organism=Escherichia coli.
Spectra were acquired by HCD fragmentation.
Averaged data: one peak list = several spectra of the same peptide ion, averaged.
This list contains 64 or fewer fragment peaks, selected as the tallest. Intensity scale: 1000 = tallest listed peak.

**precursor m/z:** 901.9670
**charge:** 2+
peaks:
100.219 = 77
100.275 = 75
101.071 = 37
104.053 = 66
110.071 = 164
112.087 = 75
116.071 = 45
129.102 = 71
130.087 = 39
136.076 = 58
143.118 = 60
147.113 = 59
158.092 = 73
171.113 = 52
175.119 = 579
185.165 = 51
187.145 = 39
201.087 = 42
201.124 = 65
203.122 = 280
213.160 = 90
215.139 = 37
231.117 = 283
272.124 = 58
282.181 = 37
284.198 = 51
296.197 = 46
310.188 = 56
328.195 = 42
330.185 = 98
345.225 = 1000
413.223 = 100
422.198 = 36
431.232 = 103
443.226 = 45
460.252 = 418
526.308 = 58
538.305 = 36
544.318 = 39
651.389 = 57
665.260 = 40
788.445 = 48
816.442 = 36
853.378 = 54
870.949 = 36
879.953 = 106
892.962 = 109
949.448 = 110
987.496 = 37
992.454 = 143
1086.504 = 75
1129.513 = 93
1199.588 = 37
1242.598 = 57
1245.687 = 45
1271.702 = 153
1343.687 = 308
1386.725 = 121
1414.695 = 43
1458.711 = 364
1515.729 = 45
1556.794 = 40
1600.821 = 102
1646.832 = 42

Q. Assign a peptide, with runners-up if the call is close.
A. MVVTLIHPIAMDDGLR and a sodium ion in place of a proton (+21.982 Da), position not fixed by the fragments
How sure: 99%
Could also be: none

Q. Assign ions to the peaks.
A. 104.053: M immonium, 110.071: H immonium, 112.087: R-NH3 immonium, 143.118: internal GL-CO, 158.092: y1-NH3, 171.113: internal GL, 175.119: y1, 187.145: internal TL-CO, 201.124: internal VT, 203.122: a2, 215.139: internal TL, 231.117: b2, 282.181: internal PIA, 328.195: y3-NH3, 330.185: b3, 345.225: y3, 413.223: b4-H2O, 431.232: b4, 443.226: y4-NH3, 460.252: y4, 526.308: b5-H2O, 544.318: b5, 665.260: internal PIAMD[Cation:Na]D, 892.962: parent-H2O++, 992.454: y9-NH3, 1129.513: y10-NH3, 1242.598: y11-NH3, 1343.687: b12, 1458.711: b13, 1515.729: b14

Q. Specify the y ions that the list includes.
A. y1, y3 and y4.

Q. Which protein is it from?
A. Elongation factor Tu 2 (tufB, P0CE48), residues 359 to 374 (shared; other genes: 1).

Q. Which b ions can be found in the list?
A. b2, b3, b4, b5, b12, b13 and b14.

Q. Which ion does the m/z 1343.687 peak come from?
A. m/z: 1343.687 | Ion: b12 | Description: the first 12 residues (MVVTLIHPIAMD), charge 1+